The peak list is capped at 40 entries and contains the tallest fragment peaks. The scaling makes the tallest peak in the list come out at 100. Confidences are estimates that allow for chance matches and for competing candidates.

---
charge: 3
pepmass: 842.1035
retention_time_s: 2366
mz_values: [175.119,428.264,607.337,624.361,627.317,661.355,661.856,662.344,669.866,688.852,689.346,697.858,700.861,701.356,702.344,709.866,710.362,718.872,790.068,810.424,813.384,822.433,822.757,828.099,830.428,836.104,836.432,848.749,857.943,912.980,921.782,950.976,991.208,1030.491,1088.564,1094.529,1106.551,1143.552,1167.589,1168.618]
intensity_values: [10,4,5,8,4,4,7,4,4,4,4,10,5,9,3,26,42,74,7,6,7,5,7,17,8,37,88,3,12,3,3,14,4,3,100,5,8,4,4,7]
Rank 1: RRPVDADRAAAAADPQAFWAAAAR (90%)
Mods: none
Calculated monoisotopic mass: 2523.2843 Da
Intensity explained: 76%
Cleavages seen: 7 of 23
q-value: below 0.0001
Source protein: Acetate--CoA ligase (acs, Q0RDF8)
Position in protein: 63-86
Protein's organism: Frankia alni
Precursor neutral mass: 2523.289 Da
Stretches of unproven order: P3-D5, A6-D7, R8-A13, P15-A23
Matched peaks: y1 at 175.119, y10 at 1088.564, y17++ at 857.943, y19++ at 950.976, y22++ at 1106.551, y23+++ at 790.068, b5 at 624.361, b7 at 810.424, b13++ at 661.355, b14++ at 718.872, b5-NH3 at 607.337, b14-H2O++ at 709.866, b14-NH3++ at 710.362, p-H2O+++ at 836.104, p-NH3+++ at 836.432

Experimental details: Organism: Frankia alni ACN14a. Sample details: strain: ACN14a. Protease for the digest: trypsin. Acquisition instrument: Q Exactive.